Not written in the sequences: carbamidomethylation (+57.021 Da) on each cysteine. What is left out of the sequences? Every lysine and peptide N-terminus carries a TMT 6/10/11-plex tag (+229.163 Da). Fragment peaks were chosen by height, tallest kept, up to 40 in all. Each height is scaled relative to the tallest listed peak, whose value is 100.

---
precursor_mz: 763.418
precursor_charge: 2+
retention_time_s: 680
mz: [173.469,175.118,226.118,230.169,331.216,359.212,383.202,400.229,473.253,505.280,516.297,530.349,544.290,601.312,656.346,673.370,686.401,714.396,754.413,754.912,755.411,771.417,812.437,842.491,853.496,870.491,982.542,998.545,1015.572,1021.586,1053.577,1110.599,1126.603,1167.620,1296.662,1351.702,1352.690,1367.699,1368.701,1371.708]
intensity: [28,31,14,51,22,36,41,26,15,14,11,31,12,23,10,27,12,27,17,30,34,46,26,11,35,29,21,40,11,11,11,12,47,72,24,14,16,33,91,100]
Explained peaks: 1167.620 y12 | 230.169 cleaved tag | 1126.603 b10 | 771.417 b7 | 383.202 y3-NH3 | 998.545 b9 | 359.212 b1 | 755.411 y6 | 175.118 y1 | 754.912 precursor-H2O²⁺ 13C | 870.491 b8 | 714.396 b6 | 812.437 y7 | 400.229 y3 | 601.312 b5 | 331.216 a1 | 982.542 y9 | 754.413 precursor-H2O²⁺ | 473.253 b3 | 226.118 internal QP | 1351.702 b12 | 1110.599 y11 | 544.290 b4 | 686.401 a6 | 516.297 a4 | 1053.577 y10 | 842.491 a8 | 656.346 y5
Peptide: EGGAGIGVQQPQR, 99%
PTMs: only the fixed ones; Calculated monoisotopic mass: 1524.8211 Da; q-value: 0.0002; From protein: Nudix hydrolase domain-containing protein (CTHT_0071040, G0SFJ3); Protein positions: 929-941; Neutral mass: 1524.821 Da; Residues whose order the peaks leave open: P11-Q12
Looks chimeric with: STSPAPPEPGK, 2+, precursor 763.44. Ions: 505.280 b3 | 530.349 y3 | 673.370 b5 | 853.496 y6 | 1021.586 y8

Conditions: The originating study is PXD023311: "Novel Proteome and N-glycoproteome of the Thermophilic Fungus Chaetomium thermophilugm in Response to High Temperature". Origin (species): Thermochaetoides thermophila. Experimental condition: strain: CGMCC 3.17990; material: mycelium; medium: CCM medium; time: 3 days growth; temperature: 30, 50 and 55 °C mixed in one TMT set; fraction: 14. Proteins were digested with trypsin. Instrument = Q Exactive Plus; fragmentation = HCD.